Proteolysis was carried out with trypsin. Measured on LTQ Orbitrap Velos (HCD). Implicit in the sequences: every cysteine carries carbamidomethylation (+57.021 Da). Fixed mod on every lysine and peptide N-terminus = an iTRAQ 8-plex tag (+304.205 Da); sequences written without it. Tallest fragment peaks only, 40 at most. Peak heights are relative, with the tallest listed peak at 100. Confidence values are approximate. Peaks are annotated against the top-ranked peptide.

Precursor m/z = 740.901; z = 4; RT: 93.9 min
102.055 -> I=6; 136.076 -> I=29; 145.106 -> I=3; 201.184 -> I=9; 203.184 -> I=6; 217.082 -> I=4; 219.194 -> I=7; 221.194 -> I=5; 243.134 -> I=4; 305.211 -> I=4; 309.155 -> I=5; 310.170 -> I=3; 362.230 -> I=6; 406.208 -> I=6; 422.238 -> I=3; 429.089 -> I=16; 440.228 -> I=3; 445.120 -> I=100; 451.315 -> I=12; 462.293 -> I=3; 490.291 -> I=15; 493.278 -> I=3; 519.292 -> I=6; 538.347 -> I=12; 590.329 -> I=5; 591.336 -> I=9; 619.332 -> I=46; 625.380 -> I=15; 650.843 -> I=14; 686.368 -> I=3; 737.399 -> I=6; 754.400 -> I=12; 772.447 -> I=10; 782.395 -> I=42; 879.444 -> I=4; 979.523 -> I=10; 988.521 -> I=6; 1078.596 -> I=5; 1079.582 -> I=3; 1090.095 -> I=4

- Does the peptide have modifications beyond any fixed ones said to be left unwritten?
  Nope.

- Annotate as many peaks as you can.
  - 102.055: imm. E
- 136.076: imm. Y
- 217.082: internal-SE
- 243.134: internal-LE
- 305.211: whole tag
- 309.155: internal-PPN
- 362.230: b1
- 406.208: internal-PPPN
- 422.238: internal-PPNL
- 451.315: y1
- 462.293: a2
- 490.291: b2
- 493.278: internal-PPNLA
- 519.292: internal-PPPNL
- 538.347: y2
- 590.329: internal-PPPNLA
- 591.336: a3
- 619.332: b3
- 625.380: y3
- 754.400: a4
- 772.447: y4
- 782.395: b4
- 879.444: b5
- 988.521: y6
- 1090.095: y17^2

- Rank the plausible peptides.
  * GQEYPPPNLAFLEVLSEFSSK - 99%

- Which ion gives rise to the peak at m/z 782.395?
  m/z 782.395, ion b4, the first 4 residues (GQEY), charge 1+.

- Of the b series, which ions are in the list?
  b1, b2, b3, b4 and b5.

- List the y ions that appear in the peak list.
  y1, y2, y3, y4, y6 and y17.